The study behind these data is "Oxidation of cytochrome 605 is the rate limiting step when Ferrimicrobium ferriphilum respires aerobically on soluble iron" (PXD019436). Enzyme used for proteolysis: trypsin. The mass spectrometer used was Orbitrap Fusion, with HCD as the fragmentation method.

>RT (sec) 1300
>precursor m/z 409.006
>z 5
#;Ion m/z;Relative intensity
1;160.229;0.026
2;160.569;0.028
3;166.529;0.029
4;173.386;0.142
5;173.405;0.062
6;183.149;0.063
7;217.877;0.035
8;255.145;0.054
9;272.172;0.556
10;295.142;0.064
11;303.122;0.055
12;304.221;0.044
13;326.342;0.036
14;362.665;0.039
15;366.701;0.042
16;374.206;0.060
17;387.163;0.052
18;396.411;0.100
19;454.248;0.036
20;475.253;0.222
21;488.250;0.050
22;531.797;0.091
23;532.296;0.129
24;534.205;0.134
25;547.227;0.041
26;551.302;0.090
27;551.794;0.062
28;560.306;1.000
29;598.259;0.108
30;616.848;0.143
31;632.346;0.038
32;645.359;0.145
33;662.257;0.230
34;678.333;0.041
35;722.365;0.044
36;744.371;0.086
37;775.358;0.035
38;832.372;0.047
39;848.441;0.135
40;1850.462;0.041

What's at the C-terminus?
Arginine, written R.

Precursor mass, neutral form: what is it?
Computed: 2039.994 Da. Method: (m/z − 1.00728) × 5.

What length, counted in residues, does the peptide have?
It contains 18 residues.

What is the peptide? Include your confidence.
FDRDM[Oxidation]AGLGLARPHSEPR
Conf.: secure
Next best: nothing close

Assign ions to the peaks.
y_2-NH3 255.15 | y_2 272.17 | internal DRD 387.16 | y_8++ 475.25 | y_4 488.25 | y_9++ 531.80 | y_10-H2O++ 551.30 | y_10-NH3++ 551.79 | y_10++ 560.31 | y_11++ 616.85 | y_12++ 645.36 | y_6 722.37

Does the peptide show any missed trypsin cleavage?
1, namely after R3.